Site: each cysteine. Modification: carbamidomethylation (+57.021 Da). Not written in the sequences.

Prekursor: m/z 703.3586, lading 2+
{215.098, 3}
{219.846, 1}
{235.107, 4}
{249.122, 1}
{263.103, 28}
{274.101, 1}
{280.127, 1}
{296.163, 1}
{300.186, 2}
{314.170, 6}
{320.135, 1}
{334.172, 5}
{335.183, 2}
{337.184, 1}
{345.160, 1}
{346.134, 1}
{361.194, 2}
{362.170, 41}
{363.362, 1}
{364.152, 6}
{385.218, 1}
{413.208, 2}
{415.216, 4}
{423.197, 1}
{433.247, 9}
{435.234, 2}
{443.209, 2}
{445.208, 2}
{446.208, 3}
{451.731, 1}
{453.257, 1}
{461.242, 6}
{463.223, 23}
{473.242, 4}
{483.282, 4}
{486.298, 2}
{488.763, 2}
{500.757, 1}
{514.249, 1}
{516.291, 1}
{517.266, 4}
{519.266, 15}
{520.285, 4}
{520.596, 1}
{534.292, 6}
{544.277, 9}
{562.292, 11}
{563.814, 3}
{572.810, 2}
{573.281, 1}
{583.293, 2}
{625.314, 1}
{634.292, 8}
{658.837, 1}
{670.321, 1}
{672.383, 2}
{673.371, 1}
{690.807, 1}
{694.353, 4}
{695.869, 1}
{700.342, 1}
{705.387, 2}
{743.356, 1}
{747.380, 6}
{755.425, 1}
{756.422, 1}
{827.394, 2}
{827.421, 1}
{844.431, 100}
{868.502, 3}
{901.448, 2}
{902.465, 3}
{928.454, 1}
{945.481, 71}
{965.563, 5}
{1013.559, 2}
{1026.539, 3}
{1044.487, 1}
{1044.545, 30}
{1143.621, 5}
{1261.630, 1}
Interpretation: FDVVTPLDSAWR (0.99)
Elemental formula: C65H96N16O19
Calculated monoisotopic mass: 1404.7038 Da
Precursor mass error: -0.8 ppm
Taxon: Caulobacter vibrioides
Assigned peaks:
235.107  a2+
263.103  b2+
274.101  int. DSA
314.170  int. DVV
334.172  a3+
361.194  y2+
362.170  b3+
415.216  int. DVVT
433.247  a4+
461.242  b4+
473.242  y8++
519.266  y4+
534.292  a5+
544.277  b5-H2O+
562.292  b5+
634.292  y5+
670.321  int. PLDSAW
694.353  precursor-H2O++
747.380  y6+
827.394  y7-NH3+
844.431  y7+
928.454  y8-NH3+
945.481  y8+
1026.539  y9-H2O+
1044.545  y9+
1143.621  y10+

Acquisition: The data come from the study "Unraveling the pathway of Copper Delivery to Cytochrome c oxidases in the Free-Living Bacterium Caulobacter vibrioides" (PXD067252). The sample derives from Caulobacter vibrioides NA1000. Conditions of this sample: strain: NA1000; material: whole cells. The peptides result from digestion with trypsin. The data come from timsTOF Pro.